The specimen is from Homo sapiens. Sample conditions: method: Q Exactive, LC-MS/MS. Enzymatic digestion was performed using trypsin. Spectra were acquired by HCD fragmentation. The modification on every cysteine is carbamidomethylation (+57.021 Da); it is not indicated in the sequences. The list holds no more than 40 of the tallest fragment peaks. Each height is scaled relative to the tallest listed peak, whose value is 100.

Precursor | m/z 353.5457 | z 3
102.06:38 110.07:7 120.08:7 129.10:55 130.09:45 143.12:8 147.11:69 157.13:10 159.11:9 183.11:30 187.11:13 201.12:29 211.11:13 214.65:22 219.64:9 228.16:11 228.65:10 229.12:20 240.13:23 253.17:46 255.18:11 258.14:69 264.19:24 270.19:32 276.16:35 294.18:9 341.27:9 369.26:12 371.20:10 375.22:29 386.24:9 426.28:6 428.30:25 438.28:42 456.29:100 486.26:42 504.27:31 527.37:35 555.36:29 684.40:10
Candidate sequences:
* IRVSVEVEK, firm, 99%
Calculated monoisotopic mass: 1057.6132 Da | Matched intensity: 82% | Protein: Ketohexokinase (KHK, P50053) | Protein's organism: Homo sapiens | Precursor neutral mass: 1057.615 Da | Stretches of unproven order: I1-R2
Identified fragments: imm. E (102.06), y1-H2O (129.10), y1-NH3 (130.09), y1 (147.11), int VS-CO (159.11), int VS (187.11), int VE-CO (201.12), int VE-H2O (211.11), b4-H2O++ (219.64), b4++ (228.65), int VE (229.12), b2-NH3 (253.17), y2-H2O (258.14), b2 (270.19), y2 (276.16), a3 (341.27), b3 (369.26), y3 (375.22), a4 (428.30), b4-H2O (438.28), b4 (456.29), y4-H2O (486.26), y4 (504.27), a5 (527.37), b5 (555.36), b6 (684.40)